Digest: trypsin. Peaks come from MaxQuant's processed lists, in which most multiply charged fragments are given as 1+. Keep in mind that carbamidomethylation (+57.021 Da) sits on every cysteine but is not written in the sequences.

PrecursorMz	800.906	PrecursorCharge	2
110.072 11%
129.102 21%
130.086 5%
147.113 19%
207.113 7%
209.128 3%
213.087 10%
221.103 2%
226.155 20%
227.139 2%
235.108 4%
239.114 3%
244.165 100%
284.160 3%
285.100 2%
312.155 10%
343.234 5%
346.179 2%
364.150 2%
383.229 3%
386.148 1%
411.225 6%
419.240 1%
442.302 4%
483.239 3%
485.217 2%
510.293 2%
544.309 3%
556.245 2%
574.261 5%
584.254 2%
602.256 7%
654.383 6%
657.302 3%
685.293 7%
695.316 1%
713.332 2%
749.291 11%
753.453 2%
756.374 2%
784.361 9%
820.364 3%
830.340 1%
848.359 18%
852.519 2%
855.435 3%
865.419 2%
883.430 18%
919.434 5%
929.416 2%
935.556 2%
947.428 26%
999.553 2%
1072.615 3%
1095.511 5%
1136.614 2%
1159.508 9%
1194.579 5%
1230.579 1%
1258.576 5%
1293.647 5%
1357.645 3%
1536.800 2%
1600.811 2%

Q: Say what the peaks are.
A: {"110.07": "Imm-H", "129.10": "y1-H2O", "130.09": "y1-NH3", "147.11": "y1", "207.11": "a2", "213.09": "internal PD", "221.10": "internal TH-H2O", "226.16": "y2-H2O", "227.14": "y2-NH3", "235.11": "b2", "239.11": "internal TH", "244.17": "y2", "285.10": "internal HM[+15.9949]", "312.16": "internal VPD", "343.23": "y3", "346.18": "internal M[+15.9949]VV", "364.15": "b3", "386.15": "internal THM[+15.9949]", "411.23": "internal VVPD", "442.30": "y4", "483.24": "internal HM[+15.9949]VV", "485.22": "internal THM[+15.9949]V", "574.26": "a5", "602.26": "b5", "654.38": "y6", "685.29": "b6-CH4SO", "749.29": "b6", "753.45": "y7", "784.36": "b7-CH4SO", "820.36": "a7", "848.36": "b7", "852.52": "y8", "883.43": "b8-CH4SO", "919.43": "a8", "929.42": "b8-H2O", "935.56": "y9-CH4SO", "947.43": "b8", "999.55": "y9", "1072.62": "y10-CH4SO", "1095.51": "b10-CH4SO", "1136.61": "y10", "1159.51": "b10", "1194.58": "b11-CH4SO", "1230.58": "a11", "1258.58": "b11", "1293.65": "b12-CH4SO", "1357.65": "b12", "1600.81": "prec"}

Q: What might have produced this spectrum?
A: SFETHM[+15.9949]VVPDVVPK
Confidence: firm
Alternatives: none close

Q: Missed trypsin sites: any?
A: Missed sites: 0.

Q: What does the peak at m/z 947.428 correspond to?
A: Peak m/z 947.428 -> b8: the first 8 residues (SFETHMVV), charge 1+.

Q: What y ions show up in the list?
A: y1, y2, y3, y4, y6, y7, y8, y9 and y10.

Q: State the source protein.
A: Protein D2 isoform X1 (LOC118274890, A0A2H1X2Y7, Spodoptera frugiperda), residues 34 to 47.